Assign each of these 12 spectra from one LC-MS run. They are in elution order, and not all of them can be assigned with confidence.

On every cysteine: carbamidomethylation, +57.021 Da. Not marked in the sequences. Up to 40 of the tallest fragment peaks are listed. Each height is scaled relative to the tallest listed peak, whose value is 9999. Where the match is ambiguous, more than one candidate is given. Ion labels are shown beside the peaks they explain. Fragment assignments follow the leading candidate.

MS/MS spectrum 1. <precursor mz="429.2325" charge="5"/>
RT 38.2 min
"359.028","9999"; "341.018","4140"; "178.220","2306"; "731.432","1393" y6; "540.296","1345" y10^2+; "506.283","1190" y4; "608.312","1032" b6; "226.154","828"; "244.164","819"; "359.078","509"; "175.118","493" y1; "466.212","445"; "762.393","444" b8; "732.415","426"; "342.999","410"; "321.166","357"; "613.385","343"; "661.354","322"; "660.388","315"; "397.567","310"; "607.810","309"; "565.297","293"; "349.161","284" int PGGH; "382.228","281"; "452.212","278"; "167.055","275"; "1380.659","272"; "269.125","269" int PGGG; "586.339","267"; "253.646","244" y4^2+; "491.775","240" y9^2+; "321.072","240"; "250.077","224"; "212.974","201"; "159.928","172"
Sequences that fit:
#1 PK(gg)PGGGPGLSTPGGHPKPPHR [very likely]

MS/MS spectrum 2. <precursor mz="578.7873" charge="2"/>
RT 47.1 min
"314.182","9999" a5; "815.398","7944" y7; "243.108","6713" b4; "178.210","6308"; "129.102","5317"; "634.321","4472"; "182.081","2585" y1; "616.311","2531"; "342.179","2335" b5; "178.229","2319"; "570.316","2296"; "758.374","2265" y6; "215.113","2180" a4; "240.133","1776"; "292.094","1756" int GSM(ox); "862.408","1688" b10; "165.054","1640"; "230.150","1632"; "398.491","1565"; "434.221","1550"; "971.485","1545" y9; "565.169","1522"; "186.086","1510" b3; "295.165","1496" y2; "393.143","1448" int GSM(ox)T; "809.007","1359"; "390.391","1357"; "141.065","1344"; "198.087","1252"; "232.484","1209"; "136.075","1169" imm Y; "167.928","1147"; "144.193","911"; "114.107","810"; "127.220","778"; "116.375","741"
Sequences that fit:
#1 GGAGVGSM(ox)TKIY [near certain]

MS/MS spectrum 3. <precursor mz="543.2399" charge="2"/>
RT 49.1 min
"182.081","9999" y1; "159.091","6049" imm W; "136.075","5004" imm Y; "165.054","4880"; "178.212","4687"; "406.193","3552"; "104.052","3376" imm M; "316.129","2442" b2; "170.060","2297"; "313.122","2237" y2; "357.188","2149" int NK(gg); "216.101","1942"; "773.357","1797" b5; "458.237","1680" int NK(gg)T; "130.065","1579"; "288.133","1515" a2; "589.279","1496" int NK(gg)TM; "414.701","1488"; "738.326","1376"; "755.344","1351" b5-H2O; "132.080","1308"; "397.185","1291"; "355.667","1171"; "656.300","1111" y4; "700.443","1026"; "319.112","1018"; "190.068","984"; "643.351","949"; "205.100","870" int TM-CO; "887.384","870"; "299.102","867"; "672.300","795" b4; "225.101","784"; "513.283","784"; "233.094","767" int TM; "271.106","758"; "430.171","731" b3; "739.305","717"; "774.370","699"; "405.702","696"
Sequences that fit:
#1 WENK(gg)TMY [near certain]

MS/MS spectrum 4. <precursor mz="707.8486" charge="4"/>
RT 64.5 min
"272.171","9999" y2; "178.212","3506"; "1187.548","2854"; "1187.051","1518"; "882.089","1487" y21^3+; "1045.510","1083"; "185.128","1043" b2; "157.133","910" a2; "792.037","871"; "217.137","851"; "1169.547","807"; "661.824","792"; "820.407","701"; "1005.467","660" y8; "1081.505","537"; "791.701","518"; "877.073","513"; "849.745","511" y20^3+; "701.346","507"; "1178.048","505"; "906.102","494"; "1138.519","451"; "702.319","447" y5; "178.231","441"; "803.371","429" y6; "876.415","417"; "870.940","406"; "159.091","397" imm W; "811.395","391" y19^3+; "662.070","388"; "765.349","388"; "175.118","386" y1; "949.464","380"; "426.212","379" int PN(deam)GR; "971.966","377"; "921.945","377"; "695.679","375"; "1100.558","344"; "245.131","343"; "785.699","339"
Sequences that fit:
#1 IAPN(deam)GRPFFIDHNTK(gg)TTTWEDPR [toss-up]
#2 IAPNGRPFFIDHN(deam)TK(gg)TTTWEDPR [long shot]

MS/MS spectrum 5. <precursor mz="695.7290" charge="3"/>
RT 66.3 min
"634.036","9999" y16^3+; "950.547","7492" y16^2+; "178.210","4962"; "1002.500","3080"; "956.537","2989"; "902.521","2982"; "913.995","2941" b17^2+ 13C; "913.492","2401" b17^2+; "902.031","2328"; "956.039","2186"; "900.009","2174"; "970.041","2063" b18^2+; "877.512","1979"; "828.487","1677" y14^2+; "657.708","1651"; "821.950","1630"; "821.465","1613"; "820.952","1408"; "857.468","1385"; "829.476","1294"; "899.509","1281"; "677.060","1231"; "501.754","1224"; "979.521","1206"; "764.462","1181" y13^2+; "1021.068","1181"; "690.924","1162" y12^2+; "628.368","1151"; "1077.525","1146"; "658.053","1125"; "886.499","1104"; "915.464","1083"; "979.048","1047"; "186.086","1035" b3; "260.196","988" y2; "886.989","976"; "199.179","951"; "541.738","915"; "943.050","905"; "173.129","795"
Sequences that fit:
#1 GGAPFQFGGQR(me2)RPLLSQLK [long shot]
#2 GGAPFQFGGQRR(me2)PLLSQLK [long shot]

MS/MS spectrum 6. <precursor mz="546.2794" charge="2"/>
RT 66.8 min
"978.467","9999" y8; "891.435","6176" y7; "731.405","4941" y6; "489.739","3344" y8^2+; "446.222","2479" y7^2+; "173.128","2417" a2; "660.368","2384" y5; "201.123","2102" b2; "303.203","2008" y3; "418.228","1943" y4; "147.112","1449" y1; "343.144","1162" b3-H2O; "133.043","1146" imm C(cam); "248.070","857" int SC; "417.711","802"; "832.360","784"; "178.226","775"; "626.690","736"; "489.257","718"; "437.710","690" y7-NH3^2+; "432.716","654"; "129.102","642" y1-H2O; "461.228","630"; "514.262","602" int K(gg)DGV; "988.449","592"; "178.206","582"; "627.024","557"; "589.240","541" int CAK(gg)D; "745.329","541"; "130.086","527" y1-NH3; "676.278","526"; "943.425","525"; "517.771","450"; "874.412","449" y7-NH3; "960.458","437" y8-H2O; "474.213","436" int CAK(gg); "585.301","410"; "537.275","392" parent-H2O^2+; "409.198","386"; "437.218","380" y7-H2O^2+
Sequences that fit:
#1 ISCAK(gg)DGVK [near certain]

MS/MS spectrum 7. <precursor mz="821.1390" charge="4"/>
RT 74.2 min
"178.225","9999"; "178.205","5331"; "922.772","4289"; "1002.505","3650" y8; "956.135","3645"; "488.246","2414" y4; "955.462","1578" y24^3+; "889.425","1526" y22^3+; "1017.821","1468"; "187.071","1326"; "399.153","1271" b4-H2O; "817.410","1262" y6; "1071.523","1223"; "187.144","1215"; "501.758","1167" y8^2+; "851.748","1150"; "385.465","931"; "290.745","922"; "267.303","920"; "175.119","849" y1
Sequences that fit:
#1 ETGEVVDCHLSDMLQQLHSVNASK(gg)PSER via the M+1 peak [toss-up]

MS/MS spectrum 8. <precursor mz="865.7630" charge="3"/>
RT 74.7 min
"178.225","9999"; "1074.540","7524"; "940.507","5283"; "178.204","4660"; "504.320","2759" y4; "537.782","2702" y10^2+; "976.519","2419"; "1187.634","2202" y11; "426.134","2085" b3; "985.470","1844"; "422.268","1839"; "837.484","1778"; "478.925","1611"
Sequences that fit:
#1 M(ox)DYPK(gg)QTQVSVLPEGGETPLFK via the M+1 peak [toss-up]

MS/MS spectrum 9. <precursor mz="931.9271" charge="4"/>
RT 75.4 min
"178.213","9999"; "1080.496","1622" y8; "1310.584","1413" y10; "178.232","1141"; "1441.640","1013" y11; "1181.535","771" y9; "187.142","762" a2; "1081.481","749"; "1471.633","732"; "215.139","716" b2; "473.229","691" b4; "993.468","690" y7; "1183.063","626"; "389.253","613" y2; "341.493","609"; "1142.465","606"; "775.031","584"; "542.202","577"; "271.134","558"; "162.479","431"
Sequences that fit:
#1 LTEELQTVEN(deam)GYHDNPTLEVMETSSEMQEK(gg)K [likely]
#2 LTEELQTVENGYHDN(deam)PTLEVMETSSEMQEK(gg)K [long shot]

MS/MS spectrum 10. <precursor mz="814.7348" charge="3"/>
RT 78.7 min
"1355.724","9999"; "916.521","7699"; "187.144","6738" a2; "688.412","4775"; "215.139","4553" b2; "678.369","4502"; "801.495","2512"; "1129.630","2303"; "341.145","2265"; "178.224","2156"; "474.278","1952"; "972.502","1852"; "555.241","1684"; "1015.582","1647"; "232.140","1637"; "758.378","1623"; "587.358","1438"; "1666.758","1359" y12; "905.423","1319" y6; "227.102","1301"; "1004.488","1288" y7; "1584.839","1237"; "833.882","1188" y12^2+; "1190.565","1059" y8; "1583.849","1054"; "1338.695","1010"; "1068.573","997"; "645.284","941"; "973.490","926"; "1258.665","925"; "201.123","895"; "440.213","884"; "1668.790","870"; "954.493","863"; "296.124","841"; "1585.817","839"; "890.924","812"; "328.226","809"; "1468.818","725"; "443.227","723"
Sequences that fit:
#1 ITSNFVIPSEYWVEEKEEK(gg) via the M+1 peak [likely]
#2 ITSNFVIPSEYWVEEK(gg)EEK via the M+1 peak [long shot]

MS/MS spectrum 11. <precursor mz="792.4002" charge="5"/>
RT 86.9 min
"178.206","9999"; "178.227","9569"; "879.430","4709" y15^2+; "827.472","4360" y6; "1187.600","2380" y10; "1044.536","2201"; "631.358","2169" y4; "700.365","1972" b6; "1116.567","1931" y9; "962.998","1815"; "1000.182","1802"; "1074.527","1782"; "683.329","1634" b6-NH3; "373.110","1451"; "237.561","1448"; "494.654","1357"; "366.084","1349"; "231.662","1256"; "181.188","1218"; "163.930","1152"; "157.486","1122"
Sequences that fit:
#1 QKTENVFVDEPLIHATTYIPLMDNADSSPVVDK(gg)R via the M+1 peak [toss-up]

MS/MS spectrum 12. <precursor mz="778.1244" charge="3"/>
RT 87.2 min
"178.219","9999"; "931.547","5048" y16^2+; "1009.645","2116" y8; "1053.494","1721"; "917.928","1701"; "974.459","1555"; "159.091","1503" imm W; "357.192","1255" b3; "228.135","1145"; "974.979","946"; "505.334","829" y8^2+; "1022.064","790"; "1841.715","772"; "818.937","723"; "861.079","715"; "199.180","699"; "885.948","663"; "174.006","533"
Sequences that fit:
#1 GIWIPDGENVKIPVAIK(gg)VLR via the M+1 peak [toss-up]

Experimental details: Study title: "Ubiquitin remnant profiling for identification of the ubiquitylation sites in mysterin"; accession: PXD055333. Source species: Homo sapiens. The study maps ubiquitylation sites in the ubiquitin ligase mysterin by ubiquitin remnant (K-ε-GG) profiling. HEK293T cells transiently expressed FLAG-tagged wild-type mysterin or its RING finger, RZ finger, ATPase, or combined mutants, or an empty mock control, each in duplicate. For digestion, trypsin was used. Instrument: Orbitrap Fusion Lumos; fragmentation: HCD.